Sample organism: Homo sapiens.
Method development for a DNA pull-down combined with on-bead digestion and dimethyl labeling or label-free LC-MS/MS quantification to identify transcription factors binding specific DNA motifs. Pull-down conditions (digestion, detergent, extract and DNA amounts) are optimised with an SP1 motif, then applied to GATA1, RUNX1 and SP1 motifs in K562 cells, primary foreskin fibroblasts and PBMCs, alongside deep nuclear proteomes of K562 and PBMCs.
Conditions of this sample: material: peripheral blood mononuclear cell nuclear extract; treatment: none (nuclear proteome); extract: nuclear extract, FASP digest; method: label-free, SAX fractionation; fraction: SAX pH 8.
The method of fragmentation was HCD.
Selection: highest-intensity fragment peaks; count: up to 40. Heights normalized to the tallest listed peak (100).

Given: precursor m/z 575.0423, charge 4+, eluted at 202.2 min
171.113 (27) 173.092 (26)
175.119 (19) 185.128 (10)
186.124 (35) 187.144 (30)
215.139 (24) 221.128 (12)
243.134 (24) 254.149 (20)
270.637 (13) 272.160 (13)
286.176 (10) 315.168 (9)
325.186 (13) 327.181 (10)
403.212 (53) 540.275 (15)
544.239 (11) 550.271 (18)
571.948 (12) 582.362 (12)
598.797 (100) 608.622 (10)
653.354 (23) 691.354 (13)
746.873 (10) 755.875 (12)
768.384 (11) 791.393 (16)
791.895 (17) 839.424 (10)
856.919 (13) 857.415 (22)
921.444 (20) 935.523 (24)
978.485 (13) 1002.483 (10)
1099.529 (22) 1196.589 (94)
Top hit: GITAIEMAEGKPPYADIHPMR
Probability correct: 0.99
Other candidates: none
Chemical formula: C101H161N27O30S2; Error: +2.5 ppm; Share of listed intensity explained: 90%; Protein match: Serine/threonine-protein kinase 4 (STK4, Q13043); Precursor neutral mass: 2296.140 Da; Residues the ladder does not order: G1-I2, A4-I5, G10-K11, P19-M20
Interpreted peaks:
171.113 → b2
173.092 → internal TA
175.119 → y1
185.128 → internal AI
186.124 → internal GK
187.144 → internal IT-CO
215.139 → internal IT
243.134 → internal IE
254.149 → b3-H2O
270.637 → y4^2
272.160 → b3
286.176 → internal ITA
315.168 → internal EGK
325.186 → b4-H2O
327.181 → y5^2
403.212 → y3
540.275 → y4
544.239 → internal PPYAD
550.271 → y9^2
598.797 → y10^2
653.354 → y5
691.354 → y12^2
746.873 → y13-H2O^2
755.875 → y13^2
768.384 → y6
791.393 → y14^2
791.895 → y14^2 13C
839.424 → y7
856.919 → y15^2
857.415 → y15^2 13C
921.444 → y16^2
1002.483 → y8
1099.529 → y9
1196.589 → y10